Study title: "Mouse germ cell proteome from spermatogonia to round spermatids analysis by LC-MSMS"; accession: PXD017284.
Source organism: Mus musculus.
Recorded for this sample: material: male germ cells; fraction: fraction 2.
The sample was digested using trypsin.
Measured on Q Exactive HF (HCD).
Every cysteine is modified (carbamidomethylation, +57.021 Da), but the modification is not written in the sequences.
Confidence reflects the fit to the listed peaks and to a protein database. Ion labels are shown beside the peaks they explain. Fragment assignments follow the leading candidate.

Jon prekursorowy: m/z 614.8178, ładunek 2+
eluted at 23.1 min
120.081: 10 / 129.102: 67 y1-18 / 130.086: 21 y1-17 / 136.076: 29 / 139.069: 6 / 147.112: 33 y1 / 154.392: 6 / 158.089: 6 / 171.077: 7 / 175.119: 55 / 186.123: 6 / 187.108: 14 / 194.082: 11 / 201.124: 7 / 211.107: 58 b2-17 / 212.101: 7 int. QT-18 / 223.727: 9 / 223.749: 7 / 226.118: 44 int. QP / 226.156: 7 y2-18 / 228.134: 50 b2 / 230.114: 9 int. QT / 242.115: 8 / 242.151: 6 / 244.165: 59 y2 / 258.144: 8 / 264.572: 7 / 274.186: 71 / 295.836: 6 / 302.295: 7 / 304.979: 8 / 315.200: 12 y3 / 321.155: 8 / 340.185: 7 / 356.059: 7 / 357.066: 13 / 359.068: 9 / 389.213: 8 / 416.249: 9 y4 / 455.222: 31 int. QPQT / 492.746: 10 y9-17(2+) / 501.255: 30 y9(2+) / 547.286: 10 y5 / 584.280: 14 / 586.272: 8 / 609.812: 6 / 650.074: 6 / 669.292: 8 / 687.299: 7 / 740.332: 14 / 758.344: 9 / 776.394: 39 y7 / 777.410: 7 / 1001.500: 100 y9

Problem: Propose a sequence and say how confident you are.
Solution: VQPQTQMTAPK
Confidence: very strong, 99%

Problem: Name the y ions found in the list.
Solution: y1, y2, y3, y4, y5, y7 and y9.